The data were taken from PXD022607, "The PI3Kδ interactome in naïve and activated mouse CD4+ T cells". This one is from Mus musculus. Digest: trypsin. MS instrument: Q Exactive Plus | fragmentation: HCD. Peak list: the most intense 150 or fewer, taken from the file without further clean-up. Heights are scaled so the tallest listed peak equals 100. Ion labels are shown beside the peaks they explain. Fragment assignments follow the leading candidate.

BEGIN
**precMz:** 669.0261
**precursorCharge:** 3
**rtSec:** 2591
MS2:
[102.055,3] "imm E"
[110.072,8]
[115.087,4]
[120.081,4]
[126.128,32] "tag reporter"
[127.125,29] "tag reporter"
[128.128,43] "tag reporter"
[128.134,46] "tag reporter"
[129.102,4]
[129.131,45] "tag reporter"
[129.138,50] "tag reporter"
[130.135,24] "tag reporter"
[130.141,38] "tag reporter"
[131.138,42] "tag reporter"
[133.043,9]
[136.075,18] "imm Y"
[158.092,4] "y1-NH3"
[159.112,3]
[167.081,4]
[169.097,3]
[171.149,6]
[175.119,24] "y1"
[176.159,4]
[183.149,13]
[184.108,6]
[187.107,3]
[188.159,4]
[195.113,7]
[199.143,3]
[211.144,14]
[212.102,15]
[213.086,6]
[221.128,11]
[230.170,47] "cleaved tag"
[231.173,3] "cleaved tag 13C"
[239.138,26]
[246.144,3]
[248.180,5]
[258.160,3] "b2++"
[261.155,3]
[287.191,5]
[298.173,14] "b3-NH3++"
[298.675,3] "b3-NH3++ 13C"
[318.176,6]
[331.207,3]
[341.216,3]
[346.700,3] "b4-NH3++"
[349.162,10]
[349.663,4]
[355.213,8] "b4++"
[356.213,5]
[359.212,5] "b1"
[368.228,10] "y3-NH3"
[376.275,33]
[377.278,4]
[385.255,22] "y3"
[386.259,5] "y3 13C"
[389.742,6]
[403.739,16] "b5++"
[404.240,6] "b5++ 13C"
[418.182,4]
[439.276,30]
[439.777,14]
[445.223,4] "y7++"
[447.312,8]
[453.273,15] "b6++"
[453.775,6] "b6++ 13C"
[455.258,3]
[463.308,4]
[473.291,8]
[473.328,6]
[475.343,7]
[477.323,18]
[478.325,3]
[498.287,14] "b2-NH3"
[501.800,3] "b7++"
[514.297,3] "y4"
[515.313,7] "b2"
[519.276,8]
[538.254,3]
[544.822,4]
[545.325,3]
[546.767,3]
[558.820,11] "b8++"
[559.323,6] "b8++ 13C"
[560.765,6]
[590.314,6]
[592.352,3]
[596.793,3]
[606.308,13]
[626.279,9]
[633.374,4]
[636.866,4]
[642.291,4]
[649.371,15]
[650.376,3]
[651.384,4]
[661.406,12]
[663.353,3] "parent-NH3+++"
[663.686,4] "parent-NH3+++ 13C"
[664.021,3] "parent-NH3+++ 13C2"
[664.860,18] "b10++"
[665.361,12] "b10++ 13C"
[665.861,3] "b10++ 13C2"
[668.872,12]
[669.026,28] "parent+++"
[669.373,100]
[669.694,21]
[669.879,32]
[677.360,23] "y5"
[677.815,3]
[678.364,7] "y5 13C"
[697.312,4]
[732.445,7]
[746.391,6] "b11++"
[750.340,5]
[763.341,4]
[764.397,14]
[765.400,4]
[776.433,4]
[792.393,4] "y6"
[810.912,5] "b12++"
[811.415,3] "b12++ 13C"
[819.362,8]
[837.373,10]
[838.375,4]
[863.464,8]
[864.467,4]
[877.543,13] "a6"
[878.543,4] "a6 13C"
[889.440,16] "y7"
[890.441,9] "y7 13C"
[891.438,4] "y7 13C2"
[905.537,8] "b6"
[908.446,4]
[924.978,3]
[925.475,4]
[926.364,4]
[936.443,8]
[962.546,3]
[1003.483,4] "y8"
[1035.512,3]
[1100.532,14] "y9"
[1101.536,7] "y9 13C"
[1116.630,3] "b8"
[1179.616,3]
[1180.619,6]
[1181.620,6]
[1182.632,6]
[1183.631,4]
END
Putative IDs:
  (+229.16)-ERPPPVPNPDYEPIR [0.99]
Modifications: a TMT 6/10/11-plex tag on the N-terminus
Chemical formula: C88[13C]4H142N23[15N]O26
Precursor error: -3.3 ppm
Matched intensity: 52%
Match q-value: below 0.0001
Taxon: Mus musculus
Residues the ladder does not order: P13-I14